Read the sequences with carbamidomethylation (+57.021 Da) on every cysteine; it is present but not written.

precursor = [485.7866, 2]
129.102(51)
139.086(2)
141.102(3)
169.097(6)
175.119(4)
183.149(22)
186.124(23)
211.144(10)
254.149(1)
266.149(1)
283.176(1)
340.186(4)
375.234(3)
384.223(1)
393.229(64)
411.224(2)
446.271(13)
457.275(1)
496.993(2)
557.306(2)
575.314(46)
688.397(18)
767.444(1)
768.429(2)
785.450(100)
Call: GKPIEASIR (99%)
Monoisotopic mass: 969.5607 Da
Backbone bonds with an ion: 7 of 8
Observed mass: 969.559 Da
Residues whose order the peaks leave open: S7-I8
Peak assignments: b2-NH3+ = 169.097, y1+ = 175.119, int PI-CO = 183.149, b2+ = 186.124, int PI = 211.144, b5-H2O++ = 254.149, b3-NH3+ = 266.149, b3+ = 283.176, int PIE = 340.186, y3+ = 375.234, y7-H2O++ = 384.223, y7++ = 393.229, int PIEA = 411.224, y4+ = 446.271, y8++ = 457.275, y5-H2O+ = 557.306, y5+ = 575.314, y6+ = 688.397, y7-H2O+ = 767.444, y7-NH3+ = 768.429, y7+ = 785.450

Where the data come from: Biological source: Homo sapiens. Fragmentation used: HCD.